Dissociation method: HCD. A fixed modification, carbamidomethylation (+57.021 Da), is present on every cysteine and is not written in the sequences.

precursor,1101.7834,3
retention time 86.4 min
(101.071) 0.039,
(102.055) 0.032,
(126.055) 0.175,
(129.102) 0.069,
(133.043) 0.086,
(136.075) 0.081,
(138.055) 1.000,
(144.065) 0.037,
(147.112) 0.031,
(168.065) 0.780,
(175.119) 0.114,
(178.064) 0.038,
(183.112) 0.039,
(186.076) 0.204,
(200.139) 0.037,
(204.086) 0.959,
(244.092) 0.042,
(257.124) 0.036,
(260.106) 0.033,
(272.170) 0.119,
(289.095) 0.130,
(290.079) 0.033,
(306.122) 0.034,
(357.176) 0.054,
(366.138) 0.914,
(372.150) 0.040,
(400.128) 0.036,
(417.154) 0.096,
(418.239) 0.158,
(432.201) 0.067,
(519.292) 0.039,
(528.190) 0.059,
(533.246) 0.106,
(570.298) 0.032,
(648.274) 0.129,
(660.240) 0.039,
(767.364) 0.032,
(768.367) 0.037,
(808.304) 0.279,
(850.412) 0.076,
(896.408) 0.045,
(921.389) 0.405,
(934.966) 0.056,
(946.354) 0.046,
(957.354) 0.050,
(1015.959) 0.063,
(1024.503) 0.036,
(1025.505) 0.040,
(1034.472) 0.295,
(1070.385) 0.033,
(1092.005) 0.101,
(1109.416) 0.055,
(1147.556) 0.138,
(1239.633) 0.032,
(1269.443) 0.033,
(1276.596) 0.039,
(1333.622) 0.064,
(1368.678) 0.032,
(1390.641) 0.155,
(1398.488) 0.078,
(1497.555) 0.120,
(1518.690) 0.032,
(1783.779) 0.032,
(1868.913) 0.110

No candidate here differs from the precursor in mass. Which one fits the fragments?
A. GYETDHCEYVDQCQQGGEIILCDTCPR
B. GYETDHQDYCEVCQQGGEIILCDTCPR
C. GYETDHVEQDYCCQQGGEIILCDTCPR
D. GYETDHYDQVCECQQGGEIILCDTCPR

GYETDHQDYCEVCQQGGEIILCDTCPR, candidate B.

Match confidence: 0.99
Marked peaks: 921.389 is y7 | 1034.472 is y8 | 808.304 is y6 | 1390.641 is y12 | 1147.556 is y9 | 648.274 is y5 | 1497.555 is b12 | 272.170 is y2 | 175.119 is y1 | 533.246 is y4 | 417.154 is CQQ internal | 133.043 is immonium C(cam) | 136.075 is immonium Y | 1398.488 is b11 | 432.201 is y3 | 1333.622 is y11 | 1109.416 is b9 | 357.176 is GGEI internal | 957.354 is b15(2+) | 946.354 is b8 | 244.092 is GGE internal | 372.150 is QGGE internal | 101.071 is immonium Q | 1276.596 is y10 | 1269.443 is b10 | 1070.385 is b18-NH3(2+) | 1518.690 is y13 | 102.055 is immonium E